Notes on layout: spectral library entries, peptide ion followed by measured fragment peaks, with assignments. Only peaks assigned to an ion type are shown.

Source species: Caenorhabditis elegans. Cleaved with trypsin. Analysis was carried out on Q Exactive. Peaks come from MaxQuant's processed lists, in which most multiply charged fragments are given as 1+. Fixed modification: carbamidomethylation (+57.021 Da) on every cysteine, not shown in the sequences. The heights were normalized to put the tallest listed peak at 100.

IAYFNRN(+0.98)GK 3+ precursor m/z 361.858
145.061 3 int(N(+0.98)G-CO)
147.113 15 y1
157.134 28 a2
173.055 1 int(N(+0.98)G)
185.128 11 b2
186.123 4 y2-H2O
187.107 3 y2-NH3
204.134 38 y2
207.113 55 int(AY-CO)
235.107 12 int(AY)
271.150 3 int(NR)
272.135 3 int(RN(+0.98))
283.144 21 int(YF-CO)
311.140 2 int(YF)
319.160 5 y3
386.179 8 int(NRN(+0.98))
475.263 4 y4
533.250 24 int(FNRN(+0.98))
572.281 6 y5-NH3
581.282 2 int(YFNR)
589.305 33 y5
591.291 1 b5-H2O
719.349 11 y6-NH3
736.373 100 y6
899.434 41 y7
970.472 28 y8
Chance of being right: 0.99